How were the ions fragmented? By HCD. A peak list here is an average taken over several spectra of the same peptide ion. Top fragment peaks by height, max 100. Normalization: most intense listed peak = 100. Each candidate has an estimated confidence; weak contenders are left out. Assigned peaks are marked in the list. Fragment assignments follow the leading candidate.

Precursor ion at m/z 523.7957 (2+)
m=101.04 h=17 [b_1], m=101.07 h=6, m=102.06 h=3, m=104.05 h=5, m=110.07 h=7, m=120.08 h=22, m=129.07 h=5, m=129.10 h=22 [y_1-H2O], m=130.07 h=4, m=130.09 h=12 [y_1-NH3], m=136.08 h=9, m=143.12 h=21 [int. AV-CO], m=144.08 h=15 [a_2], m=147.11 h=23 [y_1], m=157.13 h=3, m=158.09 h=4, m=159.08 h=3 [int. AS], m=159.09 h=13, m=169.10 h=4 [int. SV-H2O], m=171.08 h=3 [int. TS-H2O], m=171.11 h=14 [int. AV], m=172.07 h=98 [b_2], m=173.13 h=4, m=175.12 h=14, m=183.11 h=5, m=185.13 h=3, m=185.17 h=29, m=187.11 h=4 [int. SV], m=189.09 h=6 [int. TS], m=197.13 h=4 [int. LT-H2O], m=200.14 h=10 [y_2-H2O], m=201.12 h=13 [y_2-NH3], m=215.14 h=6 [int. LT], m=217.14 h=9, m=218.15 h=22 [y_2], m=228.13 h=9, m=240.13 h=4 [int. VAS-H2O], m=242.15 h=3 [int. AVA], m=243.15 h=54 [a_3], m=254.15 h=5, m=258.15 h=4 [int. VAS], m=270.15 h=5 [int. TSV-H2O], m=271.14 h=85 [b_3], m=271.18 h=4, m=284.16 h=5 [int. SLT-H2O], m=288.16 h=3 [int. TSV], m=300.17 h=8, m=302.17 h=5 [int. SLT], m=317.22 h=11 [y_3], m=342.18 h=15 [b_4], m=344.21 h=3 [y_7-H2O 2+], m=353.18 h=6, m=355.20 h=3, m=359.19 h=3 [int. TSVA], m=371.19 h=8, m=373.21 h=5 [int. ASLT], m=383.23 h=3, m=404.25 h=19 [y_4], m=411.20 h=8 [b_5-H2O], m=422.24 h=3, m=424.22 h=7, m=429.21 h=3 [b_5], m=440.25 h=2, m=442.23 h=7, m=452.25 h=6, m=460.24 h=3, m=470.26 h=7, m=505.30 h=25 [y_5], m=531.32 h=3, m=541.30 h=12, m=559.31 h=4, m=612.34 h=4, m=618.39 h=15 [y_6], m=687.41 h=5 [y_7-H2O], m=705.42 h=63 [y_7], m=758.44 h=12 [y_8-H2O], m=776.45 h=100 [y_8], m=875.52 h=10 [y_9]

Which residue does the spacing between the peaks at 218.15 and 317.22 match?
Observed difference: 99.07. Matching residue: valine (V). Residue mass: 99.07.

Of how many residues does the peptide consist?
Residues: 11.

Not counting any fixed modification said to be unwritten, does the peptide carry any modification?
Yes, this peptide has carbamylation on the N-terminus.

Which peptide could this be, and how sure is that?
1. [Carbamyl]-GAVASLTSVAK [0.99]

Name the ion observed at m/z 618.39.
The annotation at m/z 618.39 is y_6, which stands for the last 6 residues (LTSVAK), charge 1+.

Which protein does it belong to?
Formate acetyltransferase 1 (pflB, P09373), residues 644 to 654; it is shared, with other genes numbering 1.